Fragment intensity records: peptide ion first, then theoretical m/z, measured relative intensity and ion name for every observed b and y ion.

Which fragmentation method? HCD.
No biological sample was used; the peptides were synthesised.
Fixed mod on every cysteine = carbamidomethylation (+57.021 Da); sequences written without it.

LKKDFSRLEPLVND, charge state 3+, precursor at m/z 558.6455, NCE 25
134.0448	12	y1
242.1863	3	b2
248.0877	39	y2
347.1561	3	y3
557.2930	1	y5
559.3218	100	b9(2+)
607.8482	12	b10(2+)
664.3903	98	b11(2+)
713.9245	91	b12(2+)
770.9459	19	b13(2+)
1117.6365	2	b9

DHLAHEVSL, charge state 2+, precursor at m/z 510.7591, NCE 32
110.0706	6	imm(H)
132.1019	17	y1
219.1339	41	y2
253.0931	50	b2
287.6403	34	b5(2+)
318.2024	1	y3
352.1616	100	b6(2+)
366.1772	20	b3
401.6957	20	b7(2+)
437.2143	21	b4
445.2118	12	b8(2+)
574.2732	33	b5
584.3038	4	y5
655.3409	3	y6
703.3158	51	b6
768.4250	5	y7
802.3842	13	b7
889.4163	2	b8

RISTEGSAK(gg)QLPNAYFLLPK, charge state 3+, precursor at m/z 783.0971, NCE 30
147.1128	8	y1
244.1656	55	y2
270.1924	4	b2
357.2496	8	y3
401.7063	2	b8(2+)
458.2722	4	b4
470.3337	5	y4
522.7753	12	b9(2+)
531.8027	25	y9(2+)
586.8046	20	b10(2+)
587.3148	28	b5
617.4021	7	y5
643.3466	25	b11(2+)
644.3362	10	b6
691.8730	3	b12(2+)
731.3682	19	b7
748.8944	2	b13(2+)
780.4655	8	y6
784.4130	10	b14(2+)
802.4053	69	b8
851.5026	7	y7
865.9446	6	b15(2+)
939.4789	9	b16(2+)
965.5455	10	y8
996.0209	9	b17(2+)
1044.5432	18	b9
1052.5629	3	b18(2+)
1062.5983	100	y9
1172.6018	9	b10
1175.6823	17	y10
1285.6859	16	b11
1303.7408	7	y11

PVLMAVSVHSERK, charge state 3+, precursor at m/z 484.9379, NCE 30
147.1128	4	y1
197.1284	48	b2
303.2139	5	y2
310.2125	13	b3
328.6774	15	y5(2+)
421.7276	13	y7(2+)
432.2565	3	y3
441.2530	2	b4
471.2618	16	y8(2+)
506.7803	32	y9(2+)
512.2901	5	b5
519.2885	20	y4
572.3006	45	y10(2+)
628.8427	100	y11(2+)
656.3475	31	y5
678.3768	27	y12(2+)
698.3906	3	b7
755.4158	9	y6
842.4479	35	y7
941.5163	13	y8
1012.5534	19	y9
1143.5939	6	y10

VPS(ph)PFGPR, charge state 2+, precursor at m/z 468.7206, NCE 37
175.1190	44	y1
197.1284	29	b2
272.1717	48	y2
287.1608	15	y5(2+)
329.1932	35	y3
364.1268	4	b3
419.1864	18	y7(2+)
476.2616	42	y4
573.3143	100	y5

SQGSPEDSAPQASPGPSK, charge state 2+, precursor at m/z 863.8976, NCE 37
147.1128	3	y1
216.0979	41	b2
234.1448	2	y2
273.1194	20	b3
331.1976	16	y3
360.1514	6	b4
388.2191	16	y4
434.7298	2	y9(2+)
485.2718	100	y5
572.3038	29	y6
643.3409	11	y7
684.3255	5	y14(2+)
771.3995	3	y8
868.4523	66	y9
939.4894	10	y10
1026.5215	10	y11
1141.5483	10	y12
1270.5909	5	y13
1367.6438	15	y14
1454.6758	1	y15
1511.6973	3	y16

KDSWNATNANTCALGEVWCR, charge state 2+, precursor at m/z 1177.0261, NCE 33
175.1190	17	y1
244.1292	10	b2
335.1496	17	y2
517.2405	12	b4
521.2289	40	y3
620.2973	40	y4
702.3206	12	b6
749.3399	14	y5
803.3682	12	b7
806.3614	100	y6
919.4454	36	y7
1102.4912	10	b10
1150.5132	38	y9
1251.5609	36	y10
1365.6038	55	y11
1436.6410	36	y12
1550.6838	31	y13
1651.7316	12	y14

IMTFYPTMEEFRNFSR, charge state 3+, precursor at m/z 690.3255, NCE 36
175.1190	19	y1
245.1318	18	b2
262.1510	1	y2
346.1795	7	b3
409.2194	4	y3
413.7196	7	y6(2+)
478.2408	7	y7(2+)
523.2623	6	y4
542.7621	1	y8(2+)
608.2824	5	y9(2+)
658.8062	9	y10(2+)
707.3326	100	y11(2+)
788.8643	45	y12(2+)
862.3985	29	y13(2+)
904.4128	6	b14(2+)
912.9223	54	y14(2+)
978.4426	9	y15(2+)
1413.6580	4	y11

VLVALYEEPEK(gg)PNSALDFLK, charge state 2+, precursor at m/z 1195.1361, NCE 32
147.1128	5	y1
213.1598	54	b2
260.1969	6	y2
312.2282	48	b3
383.2653	60	b4
407.2653	10	y3
496.3493	20	b5
522.2922	9	y4
623.8431	3	y10(2+)
635.3763	9	y5
659.4127	8	b6
706.4134	5	y6
736.8908	23	y12(2+)
788.4553	10	b7
793.4454	9	y7
907.4883	4	y8
917.4979	7	b8
947.4651	5	y15(2+)
1004.5411	100	y9
1246.6790	19	y10
1375.7216	4	y11
1472.7744	93	y12
1601.8170	20	y13
1730.8595	21	y14
1893.9229	13	y15

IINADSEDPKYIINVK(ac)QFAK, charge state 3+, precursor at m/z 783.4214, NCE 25
147.1128	1	y1
227.1754	16	b2
341.2183	8	b3
365.2183	2	y3
412.2554	2	b4
493.2769	3	y4
495.2926	2	y8(2+)
527.2824	2	b5
623.8011	2	b11(2+)
663.3824	6	y5
745.9401	27	y12(2+)
876.4938	11	y7
911.4909	11	y15(2+)
969.0044	20	y16(2+)
989.5778	7	y8
1004.5229	19	y17(2+)
1061.5444	100	y18(2+)
1118.0864	12	y19(2+)
1490.8729	3	y12

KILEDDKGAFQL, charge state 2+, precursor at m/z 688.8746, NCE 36
132.1019	33	y1
242.1863	89	b2
260.1605	44	y2
355.2704	67	b3
407.2289	11	y3
484.3130	22	b4
485.7638	11	b9(2+)
559.2980	11	b10(2+)
599.3399	33	b5
663.3824	56	y6
714.3668	67	b6
778.4094	33	y7
893.4363	67	y8
899.4833	22	b8
970.5204	56	b9
1022.4789	56	y9
1117.5887	56	b10
1135.5630	100	y10
1248.6471	22	y11

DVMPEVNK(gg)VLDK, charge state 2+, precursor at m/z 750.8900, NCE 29
147.1128	8	y1
215.1026	34	b2
262.1397	7	y2
346.1431	4	b3
375.2238	5	y3
474.2922	3	y4
529.7957	2	y8(2+)
578.3220	100	y9(2+)
643.8423	27	y10(2+)
716.4301	3	y5
830.4730	10	y6
929.5414	10	y7
1058.5841	8	y8
1155.6368	67	y9
1286.6772	4	y10

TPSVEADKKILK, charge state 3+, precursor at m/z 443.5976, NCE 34
147.1128	52	y1
199.1077	25	b2
251.1916	3	y4(2+)
260.1969	34	y2
286.1397	4	b3
315.2391	32	y5(2+)
373.2809	24	y3
385.2082	9	b4
408.2711	16	y7(2+)
472.7924	32	y8(2+)
501.3759	37	y4
514.2507	3	b5
522.3266	30	y9(2+)
565.8426	100	y10(2+)
614.3690	45	y11(2+)
629.4709	24	y5
700.3148	5	b7
744.4978	19	y6
815.5349	41	y7
944.5775	66	y8
1043.6459	12	y9
1130.6780	17	y10